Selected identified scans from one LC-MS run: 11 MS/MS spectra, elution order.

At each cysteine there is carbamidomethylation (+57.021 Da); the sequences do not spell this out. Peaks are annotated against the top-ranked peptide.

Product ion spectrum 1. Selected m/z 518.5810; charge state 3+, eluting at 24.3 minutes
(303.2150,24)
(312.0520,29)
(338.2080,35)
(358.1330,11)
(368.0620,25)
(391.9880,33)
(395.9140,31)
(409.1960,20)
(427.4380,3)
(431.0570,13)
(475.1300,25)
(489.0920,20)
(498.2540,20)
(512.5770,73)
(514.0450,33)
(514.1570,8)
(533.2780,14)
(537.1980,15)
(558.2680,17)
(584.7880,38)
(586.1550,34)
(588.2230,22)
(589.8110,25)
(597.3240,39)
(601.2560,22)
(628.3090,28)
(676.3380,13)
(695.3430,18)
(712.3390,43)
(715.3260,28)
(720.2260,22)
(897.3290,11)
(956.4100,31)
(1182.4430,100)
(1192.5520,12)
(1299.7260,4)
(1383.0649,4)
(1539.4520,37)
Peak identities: {"y2": 303.22, "y4": 597.32, "y5": 712.34, "y7": 956.41, "b3-NH3": 338.21, "b6-H2O": 695.34, "precursor-H2O(3+)": 512.58, "int(DDED)": 475.13}
Likeliest peptide: QLLQDDEDMYKR
Estimated probability: 90%
Competing matches: n/a
Error: +1.3 ppm
Share of listed intensity explained: 29%

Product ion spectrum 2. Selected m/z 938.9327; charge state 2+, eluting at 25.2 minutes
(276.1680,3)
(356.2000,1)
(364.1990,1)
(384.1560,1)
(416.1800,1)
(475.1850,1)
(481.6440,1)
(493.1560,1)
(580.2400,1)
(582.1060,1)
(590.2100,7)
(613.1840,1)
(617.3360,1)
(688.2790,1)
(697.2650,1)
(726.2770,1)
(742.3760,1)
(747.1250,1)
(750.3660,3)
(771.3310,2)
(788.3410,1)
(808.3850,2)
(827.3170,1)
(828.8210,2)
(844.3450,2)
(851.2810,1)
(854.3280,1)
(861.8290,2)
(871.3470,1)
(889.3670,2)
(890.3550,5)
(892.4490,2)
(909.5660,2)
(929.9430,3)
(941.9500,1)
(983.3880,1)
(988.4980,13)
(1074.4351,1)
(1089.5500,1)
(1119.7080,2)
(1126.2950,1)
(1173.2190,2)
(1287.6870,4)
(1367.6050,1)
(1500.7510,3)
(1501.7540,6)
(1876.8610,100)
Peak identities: {"y2": 276.17, "y10": 988.50, "y11": 1089.55, "y15(2+)": 750.37, "b4": 475.19, "b5": 590.21, "b8": 889.37, "b8-H2O": 871.35, "precursor-H2O(2+)": 929.94, "precursor": 1876.86}
Likeliest peptide: FDDPDPTTPSSTGPVSTR
Estimated probability: 90%
Competing matches: n/a
Error: +1.2 ppm
Share of listed intensity explained: 68%

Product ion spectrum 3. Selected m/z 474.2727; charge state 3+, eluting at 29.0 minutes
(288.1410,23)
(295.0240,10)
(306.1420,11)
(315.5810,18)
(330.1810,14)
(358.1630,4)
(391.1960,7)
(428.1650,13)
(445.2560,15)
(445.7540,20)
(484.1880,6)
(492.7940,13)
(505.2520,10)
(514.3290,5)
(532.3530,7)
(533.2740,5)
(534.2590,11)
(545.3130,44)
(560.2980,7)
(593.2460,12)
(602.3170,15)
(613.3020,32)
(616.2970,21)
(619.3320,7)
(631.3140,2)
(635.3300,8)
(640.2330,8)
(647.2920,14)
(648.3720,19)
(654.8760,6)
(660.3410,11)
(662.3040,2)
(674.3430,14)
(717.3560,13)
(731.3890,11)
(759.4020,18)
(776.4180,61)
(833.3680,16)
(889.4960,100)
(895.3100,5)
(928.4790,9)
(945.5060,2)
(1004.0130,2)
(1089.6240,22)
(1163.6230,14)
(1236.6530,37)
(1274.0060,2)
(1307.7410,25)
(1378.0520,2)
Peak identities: {"y4": 532.35, "y6": 776.42, "y7": 889.50, "y7(2+)": 445.26, "y9": 1089.62, "y9(2+)": 545.31, "y11": 1307.74, "y4-H2O": 514.33, "y6-NH3": 759.40, "y8-H2O(2+)": 492.79, "int(IED)": 358.16}
Likeliest peptide: IAFSIIEDEKKK
Estimated probability: 90%
Competing matches: n/a
Error: -0.7 ppm
Share of listed intensity explained: 42%

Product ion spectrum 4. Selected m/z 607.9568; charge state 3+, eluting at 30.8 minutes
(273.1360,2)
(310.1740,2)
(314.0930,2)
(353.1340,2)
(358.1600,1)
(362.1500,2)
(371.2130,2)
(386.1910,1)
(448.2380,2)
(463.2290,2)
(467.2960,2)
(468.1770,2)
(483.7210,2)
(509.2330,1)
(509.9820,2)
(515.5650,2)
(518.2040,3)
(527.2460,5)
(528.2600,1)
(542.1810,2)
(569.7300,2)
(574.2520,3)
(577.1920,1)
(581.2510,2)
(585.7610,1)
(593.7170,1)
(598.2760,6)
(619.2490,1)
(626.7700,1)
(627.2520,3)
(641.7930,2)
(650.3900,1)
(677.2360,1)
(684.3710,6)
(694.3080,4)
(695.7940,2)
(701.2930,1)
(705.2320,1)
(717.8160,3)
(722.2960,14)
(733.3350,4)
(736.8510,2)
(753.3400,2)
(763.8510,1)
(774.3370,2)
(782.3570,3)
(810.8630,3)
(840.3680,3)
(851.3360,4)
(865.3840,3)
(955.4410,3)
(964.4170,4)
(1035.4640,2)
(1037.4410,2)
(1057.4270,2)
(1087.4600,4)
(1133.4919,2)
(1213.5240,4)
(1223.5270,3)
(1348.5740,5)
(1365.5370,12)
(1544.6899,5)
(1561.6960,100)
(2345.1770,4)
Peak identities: {"y2": 310.17, "y5": 722.30, "y6": 851.34, "y7": 964.42, "y8": 1035.46, "y13": 1561.70, "y5-NH3(2+)": 353.13, "y8-H2O(2+)": 509.23, "y11-NH3": 1348.57, "y13-NH3": 1544.69, "int(LED)": 358.16, "int(PVSNE)": 527.25}
Likeliest peptide: FIPVSNEALEDCHYK
Estimated probability: 90%
Competing matches: n/a
Error: +4.5 ppm
Share of listed intensity explained: 53%

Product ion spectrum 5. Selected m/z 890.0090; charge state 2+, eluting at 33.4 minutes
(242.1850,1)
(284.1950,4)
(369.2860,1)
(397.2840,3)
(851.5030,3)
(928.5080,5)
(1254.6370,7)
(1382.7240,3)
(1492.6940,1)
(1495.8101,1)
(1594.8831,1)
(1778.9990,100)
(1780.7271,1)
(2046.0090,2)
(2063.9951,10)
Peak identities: {"y8": 928.51, "y11": 1254.64, "y12": 1382.72, "y13": 1495.81, "y14": 1594.88, "b3": 284.20, "b4": 397.28, "b8": 851.50, "y2-H2O": 242.19, "a4": 369.29, "precursor": 1779.00}
Likeliest peptide: ALVLKPNDPETLNNLK
Estimated probability: 90%
Competing matches: n/a
Error: +5.4 ppm
Share of listed intensity explained: 90%

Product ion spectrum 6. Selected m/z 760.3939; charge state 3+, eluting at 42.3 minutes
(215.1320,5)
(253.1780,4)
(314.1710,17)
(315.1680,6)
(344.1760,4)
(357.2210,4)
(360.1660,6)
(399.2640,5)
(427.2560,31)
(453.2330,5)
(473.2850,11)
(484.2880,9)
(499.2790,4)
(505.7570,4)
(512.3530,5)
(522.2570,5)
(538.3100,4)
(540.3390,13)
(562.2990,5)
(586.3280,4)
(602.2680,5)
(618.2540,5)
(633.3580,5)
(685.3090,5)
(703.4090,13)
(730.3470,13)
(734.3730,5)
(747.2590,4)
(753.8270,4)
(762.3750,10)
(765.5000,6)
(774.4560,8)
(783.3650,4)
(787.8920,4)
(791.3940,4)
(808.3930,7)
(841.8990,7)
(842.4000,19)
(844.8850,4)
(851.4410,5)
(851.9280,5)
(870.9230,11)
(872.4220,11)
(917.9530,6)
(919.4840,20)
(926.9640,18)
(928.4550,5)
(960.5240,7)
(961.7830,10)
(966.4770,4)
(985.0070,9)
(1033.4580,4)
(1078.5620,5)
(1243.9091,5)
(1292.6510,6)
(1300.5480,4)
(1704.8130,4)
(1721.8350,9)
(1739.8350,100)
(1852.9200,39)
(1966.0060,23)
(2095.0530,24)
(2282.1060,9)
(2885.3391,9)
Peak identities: {"y6": 703.41, "y8": 960.52, "y9(2+)": 562.30, "y12(2+)": 734.37, "y13(2+)": 791.39, "y15": 1739.84, "y16": 1852.92, "y16(2+)": 926.96, "y17": 1966.01, "y18": 2095.05, "b3": 314.17, "b4": 427.26, "b5": 540.34, "y15-H2O": 1721.84, "y16-H2O(2+)": 917.95}
Likeliest peptide: ALELIGTNTNEYWAAESLKR
Estimated probability: 99%
Competing matches: n/a
Error: +0.2 ppm
Share of listed intensity explained: 50%

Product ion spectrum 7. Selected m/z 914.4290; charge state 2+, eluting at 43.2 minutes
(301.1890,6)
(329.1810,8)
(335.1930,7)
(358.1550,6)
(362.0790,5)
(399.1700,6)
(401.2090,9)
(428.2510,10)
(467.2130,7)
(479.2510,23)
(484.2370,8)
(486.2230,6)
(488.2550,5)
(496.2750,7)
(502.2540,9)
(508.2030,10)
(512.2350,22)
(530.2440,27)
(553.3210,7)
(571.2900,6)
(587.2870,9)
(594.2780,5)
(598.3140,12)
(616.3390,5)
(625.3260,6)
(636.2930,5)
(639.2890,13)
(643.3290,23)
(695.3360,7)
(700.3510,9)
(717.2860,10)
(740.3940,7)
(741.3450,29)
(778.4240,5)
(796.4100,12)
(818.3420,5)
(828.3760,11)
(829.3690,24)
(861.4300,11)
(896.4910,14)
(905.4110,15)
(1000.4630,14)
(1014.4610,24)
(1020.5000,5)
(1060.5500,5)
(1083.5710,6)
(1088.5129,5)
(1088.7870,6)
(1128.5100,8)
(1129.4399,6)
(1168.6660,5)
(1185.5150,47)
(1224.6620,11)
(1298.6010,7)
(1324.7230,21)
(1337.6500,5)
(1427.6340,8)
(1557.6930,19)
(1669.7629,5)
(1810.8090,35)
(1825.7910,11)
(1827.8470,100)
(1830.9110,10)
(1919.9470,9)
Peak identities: {"y3": 335.19, "y5": 479.25, "y6": 594.28, "y7": 741.35, "y8": 828.38, "y9": 1014.46, "y10": 1128.51, "y11": 1185.52, "y12": 1298.60, "y13": 1427.63, "y15": 1669.76, "b4": 401.21, "b5": 530.24, "b6": 643.33, "b7": 700.35, "b9": 1000.46, "b5-H2O": 512.24, "b6-H2O": 625.33, "a5": 502.25, "precursor-H2O(2+)": 905.41, "precursor": 1827.85}
Likeliest peptide: GTLEELGNWSFDGSSTK
Estimated probability: 99%
Competing matches: n/a
Error: +6.1 ppm
Share of listed intensity explained: 51%

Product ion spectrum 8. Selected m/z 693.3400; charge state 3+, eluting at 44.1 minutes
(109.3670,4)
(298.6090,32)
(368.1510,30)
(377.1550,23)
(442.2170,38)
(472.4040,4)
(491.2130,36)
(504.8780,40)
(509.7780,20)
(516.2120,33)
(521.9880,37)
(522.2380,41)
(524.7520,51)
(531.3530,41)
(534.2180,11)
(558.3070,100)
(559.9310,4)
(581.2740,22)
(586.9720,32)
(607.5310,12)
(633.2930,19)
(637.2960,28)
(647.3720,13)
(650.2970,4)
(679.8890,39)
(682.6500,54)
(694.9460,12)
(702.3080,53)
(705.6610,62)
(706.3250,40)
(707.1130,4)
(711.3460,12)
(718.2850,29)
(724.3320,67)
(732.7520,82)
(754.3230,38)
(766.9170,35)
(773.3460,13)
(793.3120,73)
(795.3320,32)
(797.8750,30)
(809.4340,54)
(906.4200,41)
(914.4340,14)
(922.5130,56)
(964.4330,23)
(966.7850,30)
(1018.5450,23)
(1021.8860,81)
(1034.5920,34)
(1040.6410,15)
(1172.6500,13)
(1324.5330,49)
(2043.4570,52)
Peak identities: {"y9": 1018.55, "y9(2+)": 509.78, "y10(2+)": 558.31, "y11": 1172.65, "b5": 534.22, "b6": 633.29, "b7": 793.31, "b8": 906.42, "b5-H2O": 516.21}
Likeliest peptide: FADEAVCIGPPPSNLSYLK
Estimated probability: 90%
Competing matches: n/a
Error: -10.0 ppm
Share of listed intensity explained: 18%

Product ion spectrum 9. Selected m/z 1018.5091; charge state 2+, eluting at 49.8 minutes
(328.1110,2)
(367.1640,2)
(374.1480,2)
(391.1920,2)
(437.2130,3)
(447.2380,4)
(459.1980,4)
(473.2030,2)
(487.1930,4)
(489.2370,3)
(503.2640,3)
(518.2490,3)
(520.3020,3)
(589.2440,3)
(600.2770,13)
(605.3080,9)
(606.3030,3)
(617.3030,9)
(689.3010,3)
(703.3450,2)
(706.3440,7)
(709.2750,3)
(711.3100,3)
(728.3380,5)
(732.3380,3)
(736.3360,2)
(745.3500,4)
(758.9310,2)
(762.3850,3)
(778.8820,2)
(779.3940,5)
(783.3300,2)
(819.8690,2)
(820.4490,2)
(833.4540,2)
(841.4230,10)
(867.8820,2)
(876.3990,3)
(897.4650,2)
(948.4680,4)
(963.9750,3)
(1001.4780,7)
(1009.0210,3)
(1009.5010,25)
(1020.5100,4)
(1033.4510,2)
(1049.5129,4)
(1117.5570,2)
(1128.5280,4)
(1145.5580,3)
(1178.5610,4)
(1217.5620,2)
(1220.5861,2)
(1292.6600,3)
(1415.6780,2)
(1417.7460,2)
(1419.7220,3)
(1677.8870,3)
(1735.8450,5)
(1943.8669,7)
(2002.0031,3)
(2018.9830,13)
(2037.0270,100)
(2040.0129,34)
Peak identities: {"y3": 447.24, "y5": 605.31, "y6": 706.34, "y8": 948.47, "y9": 1049.51, "y10": 1178.56, "y12": 1419.72, "y15(2+)": 897.47, "b5": 617.30, "b6": 745.35, "b10": 1217.56, "b4-NH3": 487.19, "b5-NH3": 600.28, "b6-NH3": 728.34, "b7-NH3": 841.42, "precursor-H2O(2+)": 1009.50, "int(SAWN)": 459.20}
Likeliest peptide: QNFNLQLETEITSAWNK
Estimated probability: 99%
Competing matches: n/a
Error: +1.3 ppm
Share of listed intensity explained: 29%

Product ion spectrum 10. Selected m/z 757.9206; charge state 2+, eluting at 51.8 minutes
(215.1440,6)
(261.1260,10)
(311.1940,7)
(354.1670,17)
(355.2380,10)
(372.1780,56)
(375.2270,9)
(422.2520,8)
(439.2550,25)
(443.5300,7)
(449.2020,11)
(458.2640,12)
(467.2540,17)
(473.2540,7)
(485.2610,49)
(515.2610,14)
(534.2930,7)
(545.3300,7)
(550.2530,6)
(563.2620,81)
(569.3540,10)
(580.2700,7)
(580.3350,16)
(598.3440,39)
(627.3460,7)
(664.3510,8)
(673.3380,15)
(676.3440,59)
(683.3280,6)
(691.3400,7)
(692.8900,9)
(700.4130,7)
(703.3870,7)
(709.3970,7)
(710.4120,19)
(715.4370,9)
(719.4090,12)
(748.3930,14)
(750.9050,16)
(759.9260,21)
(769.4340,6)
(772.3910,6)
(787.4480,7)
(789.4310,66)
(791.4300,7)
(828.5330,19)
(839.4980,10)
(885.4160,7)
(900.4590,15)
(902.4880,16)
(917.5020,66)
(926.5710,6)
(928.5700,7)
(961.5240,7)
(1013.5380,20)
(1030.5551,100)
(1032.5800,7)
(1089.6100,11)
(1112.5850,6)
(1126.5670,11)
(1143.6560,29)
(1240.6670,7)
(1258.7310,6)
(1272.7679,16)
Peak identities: {"y4": 563.26, "y5": 676.34, "y6": 789.43, "y7": 917.50, "y8": 1030.56, "y9": 1143.66, "b3": 372.18, "b4": 485.26, "b5": 598.34, "b7": 839.50, "b9": 1112.59, "b10": 1240.67, "y6-NH3": 772.39, "y7-NH3": 900.46, "y8-NH3": 1013.54, "b3-H2O": 354.17, "b4-H2O": 467.25, "b5-H2O": 580.34}
Likeliest peptide: EIEILQLICQQK
Estimated probability: 99%
Competing matches: n/a
Error: +6.1 ppm
Share of listed intensity explained: 59%

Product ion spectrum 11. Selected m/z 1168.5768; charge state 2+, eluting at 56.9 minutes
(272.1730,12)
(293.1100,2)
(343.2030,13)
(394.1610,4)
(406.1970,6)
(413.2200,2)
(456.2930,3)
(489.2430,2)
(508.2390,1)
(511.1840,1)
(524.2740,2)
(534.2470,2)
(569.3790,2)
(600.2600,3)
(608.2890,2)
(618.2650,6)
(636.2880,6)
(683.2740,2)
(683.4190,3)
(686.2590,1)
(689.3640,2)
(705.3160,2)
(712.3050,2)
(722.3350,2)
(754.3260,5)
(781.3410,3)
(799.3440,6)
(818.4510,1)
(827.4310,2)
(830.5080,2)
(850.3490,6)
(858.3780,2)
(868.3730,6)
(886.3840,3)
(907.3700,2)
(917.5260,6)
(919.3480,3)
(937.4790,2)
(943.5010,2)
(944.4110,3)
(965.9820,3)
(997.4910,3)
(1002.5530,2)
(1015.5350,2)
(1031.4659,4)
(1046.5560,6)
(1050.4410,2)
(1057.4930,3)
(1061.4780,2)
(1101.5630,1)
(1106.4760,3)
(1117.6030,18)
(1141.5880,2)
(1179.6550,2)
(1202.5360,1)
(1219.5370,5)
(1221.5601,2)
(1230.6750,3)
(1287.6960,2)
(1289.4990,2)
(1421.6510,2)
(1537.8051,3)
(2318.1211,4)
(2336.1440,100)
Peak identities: {"y2": 272.17, "y3": 343.20, "y4": 456.29, "y5": 569.38, "y6": 683.42, "y8": 917.53, "y9": 1046.56, "y10": 1117.60, "y11": 1230.68, "y12": 1287.70, "y14": 1537.81, "y17(2+)": 965.98, "b2": 293.11, "b3": 406.20, "b5": 636.29, "b6": 799.34, "b7": 886.38, "b9": 1106.48, "b10": 1219.54, "b4-H2O": 489.24, "b5-H2O": 618.27, "b6-H2O": 781.34, "b7-H2O": 868.37, "a5": 608.29, "precursor": 2336.14, "int(TEY)": 394.16}
Likeliest peptide: EYITEYSYGIAESFNLIAPR
Estimated probability: 99%
Competing matches: n/a
Error: +0.8 ppm
Share of listed intensity explained: 73%

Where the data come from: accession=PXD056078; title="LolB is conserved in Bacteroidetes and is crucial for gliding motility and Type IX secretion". The sample originates from Flavobacterium johnsoniae. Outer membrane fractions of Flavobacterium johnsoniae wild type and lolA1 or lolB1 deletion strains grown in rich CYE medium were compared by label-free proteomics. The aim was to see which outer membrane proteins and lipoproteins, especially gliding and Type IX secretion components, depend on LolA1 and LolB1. The digestion used trypsin. Mass spectrometer: timsTOF Pro.